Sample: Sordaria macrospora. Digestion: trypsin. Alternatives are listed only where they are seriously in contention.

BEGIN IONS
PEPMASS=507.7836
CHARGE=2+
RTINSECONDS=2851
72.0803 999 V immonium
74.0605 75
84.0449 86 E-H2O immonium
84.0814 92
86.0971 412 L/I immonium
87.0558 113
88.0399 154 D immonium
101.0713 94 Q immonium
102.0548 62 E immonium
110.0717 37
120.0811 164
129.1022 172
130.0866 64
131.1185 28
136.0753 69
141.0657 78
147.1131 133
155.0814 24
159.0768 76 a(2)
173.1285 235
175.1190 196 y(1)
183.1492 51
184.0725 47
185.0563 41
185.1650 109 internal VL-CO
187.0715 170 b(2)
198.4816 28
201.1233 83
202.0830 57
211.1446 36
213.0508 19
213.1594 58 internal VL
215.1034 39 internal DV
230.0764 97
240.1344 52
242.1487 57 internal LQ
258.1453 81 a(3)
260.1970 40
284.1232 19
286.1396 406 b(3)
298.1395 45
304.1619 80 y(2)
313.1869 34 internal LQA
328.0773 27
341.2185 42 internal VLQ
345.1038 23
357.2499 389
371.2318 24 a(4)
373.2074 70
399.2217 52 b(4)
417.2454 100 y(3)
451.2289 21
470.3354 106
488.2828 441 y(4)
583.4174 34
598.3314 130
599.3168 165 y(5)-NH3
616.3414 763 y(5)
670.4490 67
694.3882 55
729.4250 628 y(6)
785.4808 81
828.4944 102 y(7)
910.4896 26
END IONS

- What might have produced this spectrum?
  #1 ADVLQALER - high

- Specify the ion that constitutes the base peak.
  Identity of m/z 72.0803: V immonium - the immonium ion of valine.

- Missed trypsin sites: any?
  Missed cleavages: none.

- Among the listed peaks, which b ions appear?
  b2, b3 and b4.

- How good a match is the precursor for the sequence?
  Compared with the calculated m/z (507.7826), the error amounts to +2.1 ppm.